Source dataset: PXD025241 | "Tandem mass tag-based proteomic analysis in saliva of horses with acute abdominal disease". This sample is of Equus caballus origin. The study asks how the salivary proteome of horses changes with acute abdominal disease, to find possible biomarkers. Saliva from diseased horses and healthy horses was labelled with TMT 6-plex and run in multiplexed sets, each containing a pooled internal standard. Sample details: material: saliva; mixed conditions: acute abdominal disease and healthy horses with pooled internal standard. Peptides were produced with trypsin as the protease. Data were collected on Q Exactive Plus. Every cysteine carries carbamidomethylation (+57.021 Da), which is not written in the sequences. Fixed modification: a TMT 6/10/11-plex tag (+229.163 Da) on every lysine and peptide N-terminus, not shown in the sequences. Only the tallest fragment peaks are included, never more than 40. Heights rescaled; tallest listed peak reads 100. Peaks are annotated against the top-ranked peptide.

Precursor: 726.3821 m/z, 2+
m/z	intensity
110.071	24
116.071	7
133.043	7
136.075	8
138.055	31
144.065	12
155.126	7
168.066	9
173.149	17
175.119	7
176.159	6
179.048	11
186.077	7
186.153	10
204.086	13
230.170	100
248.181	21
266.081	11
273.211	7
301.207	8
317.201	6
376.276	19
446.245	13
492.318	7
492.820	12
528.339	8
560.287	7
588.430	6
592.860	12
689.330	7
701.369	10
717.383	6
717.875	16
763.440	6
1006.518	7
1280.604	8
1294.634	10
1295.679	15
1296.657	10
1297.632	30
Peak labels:
133.04	immonium C(cam)
230.17	tag ion
376.28	y1
446.25	b2
560.29	b3
689.33	b4
717.38	parent-H2O(2+)
717.88	parent-NH3(2+)
763.44	y4
1006.52	y6
Ranked matches:
* TDNENCLK [0.40]
* anything else [0.60]